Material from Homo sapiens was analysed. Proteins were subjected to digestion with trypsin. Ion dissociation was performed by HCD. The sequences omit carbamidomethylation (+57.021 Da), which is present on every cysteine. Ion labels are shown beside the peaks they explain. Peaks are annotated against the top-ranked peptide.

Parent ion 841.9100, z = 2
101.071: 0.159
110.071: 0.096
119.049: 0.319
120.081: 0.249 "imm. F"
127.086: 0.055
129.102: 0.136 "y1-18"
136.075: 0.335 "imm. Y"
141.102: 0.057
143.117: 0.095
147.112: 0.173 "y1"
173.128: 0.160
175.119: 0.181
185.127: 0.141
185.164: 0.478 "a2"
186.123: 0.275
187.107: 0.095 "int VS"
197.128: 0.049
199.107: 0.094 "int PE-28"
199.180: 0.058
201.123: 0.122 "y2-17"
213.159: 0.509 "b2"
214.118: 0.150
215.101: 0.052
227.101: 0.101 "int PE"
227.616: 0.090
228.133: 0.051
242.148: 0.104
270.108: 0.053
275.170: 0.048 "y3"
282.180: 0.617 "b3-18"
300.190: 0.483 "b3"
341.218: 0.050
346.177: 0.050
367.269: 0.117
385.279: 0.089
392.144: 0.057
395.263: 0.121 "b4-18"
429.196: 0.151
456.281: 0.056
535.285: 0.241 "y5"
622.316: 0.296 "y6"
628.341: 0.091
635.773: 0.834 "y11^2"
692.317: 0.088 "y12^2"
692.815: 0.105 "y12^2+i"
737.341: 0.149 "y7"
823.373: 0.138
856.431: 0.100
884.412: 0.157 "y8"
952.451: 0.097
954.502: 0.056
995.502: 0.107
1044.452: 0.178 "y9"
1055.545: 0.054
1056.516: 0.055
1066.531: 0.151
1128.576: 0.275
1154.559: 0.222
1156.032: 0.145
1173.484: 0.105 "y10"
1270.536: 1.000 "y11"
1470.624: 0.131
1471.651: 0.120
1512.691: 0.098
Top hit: IVSLPECFN(+0.98)SPYGAK
Assignment confidence: 0.99
Modified residues: deamidation on N9
Elemental formula: C76H115N17O24S
Monoisotopic mass: 1681.8022 Da
Precursor error: +2.0 ppm
Taxon: Homo sapiens
Precursor neutral mass: 1681.805 Da